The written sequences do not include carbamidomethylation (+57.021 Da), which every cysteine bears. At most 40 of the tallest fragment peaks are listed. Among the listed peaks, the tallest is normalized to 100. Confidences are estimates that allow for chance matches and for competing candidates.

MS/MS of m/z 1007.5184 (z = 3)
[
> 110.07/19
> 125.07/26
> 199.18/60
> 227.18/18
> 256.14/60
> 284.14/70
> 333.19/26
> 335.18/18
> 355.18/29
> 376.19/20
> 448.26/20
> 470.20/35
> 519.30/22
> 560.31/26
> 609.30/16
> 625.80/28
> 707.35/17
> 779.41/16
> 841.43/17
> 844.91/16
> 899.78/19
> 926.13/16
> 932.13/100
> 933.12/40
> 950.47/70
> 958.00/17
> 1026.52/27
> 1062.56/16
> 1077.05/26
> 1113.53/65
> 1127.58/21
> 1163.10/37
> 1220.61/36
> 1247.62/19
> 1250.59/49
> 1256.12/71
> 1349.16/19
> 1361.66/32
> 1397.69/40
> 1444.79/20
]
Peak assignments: y3 +GTR (333.19) | y5 +FE (609.30) | y7 +AV (779.41) | y9 +GN (950.47) | y10 +Y (1113.53) | y11 +H (1250.59) | y11^2 (625.80) | y15^2 (844.91) | y17^2 +IL (958.00) | y18^2 +H (1026.52) | y19^2 +T (1077.05) | y20^2 +T (1127.58) | y21^2 +A (1163.10) | y22^2 +D (1220.61) | y23^2 +A (1256.12) | y24^2 +W (1349.16) | y24^3 (899.78) | y25^2 +P (1397.69) | y25^3 (932.13) | b2 +LI (227.18) | y23-NH3^2 (1247.62) | a2 (199.18) | int(PW-CO) (256.14) | int(PW) (284.14) | int(PWA) (355.18) | int(VFE) (376.19) | int(PWAD) (470.20) | imm. H (110.07)
Peptide candidates:
- LIPWADATTHILSHTLHYGNAVFEGTR, probability 99%
Chemical formula: C138H206N38O39; Theoretical neutral mass: 3019.5304 Da; Error: +1.0 ppm; Explained intensity: 79%; Bonds covered: 16 of 26; Protein match: Branched-chain-amino-acid aminotransferase (ilvE, A0AAI8MN19); Location: 13-39; Species: Helicobacter cinaedi; Neutral mass: 3019.533 Da

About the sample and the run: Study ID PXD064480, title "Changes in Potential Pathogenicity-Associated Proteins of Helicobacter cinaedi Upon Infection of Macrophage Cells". The sample derives from Helicobacter cinaedi CCUG 18818 = ATCC BAA-847. Bacterial cells lysed in SDS/urea, reduced with DTT, alkylated with iodoacetamide, trypsin digested, StageTip desalted; nanoLC on 50 cm C18 column, Q Exactive HF-X DDA top-15 HCD; Mascot and X! Tandem search. The sample: strain: ATCC BAA-847. The protein sample was treated with trypsin for digestion.